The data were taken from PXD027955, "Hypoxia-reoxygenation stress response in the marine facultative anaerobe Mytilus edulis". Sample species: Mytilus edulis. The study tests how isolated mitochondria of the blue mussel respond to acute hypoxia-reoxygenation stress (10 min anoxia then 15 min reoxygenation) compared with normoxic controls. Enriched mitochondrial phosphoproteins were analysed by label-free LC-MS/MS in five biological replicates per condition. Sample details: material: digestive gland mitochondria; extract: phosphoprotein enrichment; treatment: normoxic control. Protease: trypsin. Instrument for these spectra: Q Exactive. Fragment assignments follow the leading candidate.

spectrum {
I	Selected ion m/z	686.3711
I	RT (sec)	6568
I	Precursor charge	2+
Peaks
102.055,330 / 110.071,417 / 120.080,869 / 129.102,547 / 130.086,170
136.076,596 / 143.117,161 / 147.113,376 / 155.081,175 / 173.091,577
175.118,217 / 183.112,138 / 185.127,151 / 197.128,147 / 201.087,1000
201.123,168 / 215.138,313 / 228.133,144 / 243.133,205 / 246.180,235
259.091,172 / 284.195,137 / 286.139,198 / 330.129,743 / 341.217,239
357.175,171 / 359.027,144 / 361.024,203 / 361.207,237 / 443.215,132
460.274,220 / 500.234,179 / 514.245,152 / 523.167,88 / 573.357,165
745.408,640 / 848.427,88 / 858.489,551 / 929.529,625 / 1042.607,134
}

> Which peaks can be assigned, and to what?
147.11 y1 +K, 246.18 y2 +V, 361.21 y3 +D, 460.27 y4 +V, 573.36 y5 +I, 745.41 y7 +GD, 858.49 y8 +L, 929.53 y9 +A, 1042.61 y10 +I, 201.09 b2 +AE, 330.13 b3 +E, 443.22 b4 +I, 514.25 b5 +A, 129.10 y1-H2O, 130.09 y1-NH3, 173.09 a2, 185.13 internal IA, 215.14 internal EI-CO, 243.13 internal EI, 259.09 internal EE, 286.14 internal LGD, 357.18 internal ALGD, 102.06 E immonium

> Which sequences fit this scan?
1. AEEIALGDIVDVK - 99%

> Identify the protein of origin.
Sodium/potassium-transporting ATPase subunit alpha (MEDL_63208, A0A8S3V086), residues 192 to 204 (shared; other genes: 1).

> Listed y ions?
y1, y2, y3, y4, y5, y7, y8, y9 and y10.

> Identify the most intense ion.
Ion b2 is the peak at m/z 201.087: the first 2 residues (AE), charge 1+.

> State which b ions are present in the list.
b2, b3, b4 and b5.